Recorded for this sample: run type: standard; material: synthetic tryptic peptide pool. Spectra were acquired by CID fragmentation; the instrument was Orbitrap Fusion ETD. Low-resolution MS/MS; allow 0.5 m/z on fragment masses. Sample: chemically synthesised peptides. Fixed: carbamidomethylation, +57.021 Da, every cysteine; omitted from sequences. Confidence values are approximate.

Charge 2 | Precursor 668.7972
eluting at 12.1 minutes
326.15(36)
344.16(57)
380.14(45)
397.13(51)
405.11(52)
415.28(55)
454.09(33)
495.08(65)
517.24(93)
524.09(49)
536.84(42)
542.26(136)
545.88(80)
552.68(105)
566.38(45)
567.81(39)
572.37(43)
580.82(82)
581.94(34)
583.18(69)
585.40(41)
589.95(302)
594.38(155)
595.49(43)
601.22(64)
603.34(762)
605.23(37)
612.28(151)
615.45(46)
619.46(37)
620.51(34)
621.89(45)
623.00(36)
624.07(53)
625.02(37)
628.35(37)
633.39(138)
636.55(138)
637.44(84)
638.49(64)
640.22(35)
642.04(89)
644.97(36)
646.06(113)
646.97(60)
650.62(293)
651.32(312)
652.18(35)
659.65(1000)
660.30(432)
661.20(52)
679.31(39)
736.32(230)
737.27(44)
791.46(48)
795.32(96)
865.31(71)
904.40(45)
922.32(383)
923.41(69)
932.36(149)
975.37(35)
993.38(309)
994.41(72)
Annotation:
y4 405.11
y5 +H 542.26
y6 +H 679.31
y7 +G 736.32
y8 +E 865.31
y9 +G 922.32
y10 +A 993.38
y12(2+) +GQ 589.95
y13(2+) +S 633.39
b4 344.16
b5 +A 415.28
b7 +GE 601.22
b9 +GH 795.32
b10 +H 932.36
b11(2+) +T 517.24
b13(2+) +GD 603.34
y10-H2O 975.37
y12-H2O(2+) 580.82
b4-H2O 326.15
b5-H2O 397.13
b6-H2O 454.09
b7-H2O 583.18
b8-H2O 640.22
parent-H2O(2+) 659.65
y7 iso1 737.27
y9 iso1 923.41
y10 iso1 994.41
Sequence: ASGQAGEGHHTGDL
Est. probability: 99%
PTMs: none; Precursor error: -0.4 ppm